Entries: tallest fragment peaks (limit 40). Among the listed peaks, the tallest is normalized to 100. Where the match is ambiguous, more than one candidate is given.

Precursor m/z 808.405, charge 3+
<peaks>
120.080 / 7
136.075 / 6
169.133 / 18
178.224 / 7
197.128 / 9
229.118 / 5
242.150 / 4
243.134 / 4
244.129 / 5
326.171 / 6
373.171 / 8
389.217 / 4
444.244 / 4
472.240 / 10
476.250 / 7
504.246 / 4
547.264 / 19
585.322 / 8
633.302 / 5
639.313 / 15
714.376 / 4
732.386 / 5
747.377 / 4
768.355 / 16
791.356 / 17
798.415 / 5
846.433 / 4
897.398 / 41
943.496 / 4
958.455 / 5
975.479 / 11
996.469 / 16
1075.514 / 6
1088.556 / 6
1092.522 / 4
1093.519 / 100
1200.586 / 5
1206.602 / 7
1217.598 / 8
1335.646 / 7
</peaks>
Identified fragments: 120.080: F immonium, 136.075: Y immonium, 169.133: int PV-CO, 197.128: int PV, 229.118: int VE, 242.150: y2+, 243.134: int EL, 244.129: b3+, 326.171: int PVE, 373.171: b4+, 389.217: y3+, 444.244: a5+, 472.240: b5+, 476.250: y4+, 504.246: int LFNE, 547.264: y9++, 585.322: b6+, 639.313: y5+, 714.376: b7-H2O+, 732.386: b7+, 768.355: y6+, 846.433: b8+, 897.398: y7+, 958.455: b9-NH3+, 975.479: b9+, 996.469: y8+, 1075.514: y9-H2O+, 1088.556: b10+, 1093.519: y9+, 1200.586: b11-NH3+, 1206.602: y10+, 1217.598: b11+, 1335.646: y11+
Peptide: SGVEVLFNELEIPVEEYSFGR[Label:13C(6)15N(4)] [0.99]
Formula: C104[13C]6H165N21[15N]4O36 | Matched intensity: 89% | Backbone bonds with an ion: 17 of 20 | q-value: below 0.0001 | Taxon: Homo sapiens

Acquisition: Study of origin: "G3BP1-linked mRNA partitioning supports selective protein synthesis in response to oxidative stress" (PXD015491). Source species: Homo sapiens. Sample details: strain: PC-3; material: cells; extract: streptavidin pull-down of APEX-biotinylated proteins; silac mix: light empty-vector APEX control and heavy APEX-G3BP1. Cleaved with trypsin. Instrument: Orbitrap Fusion Lumos; fragmentation: HCD.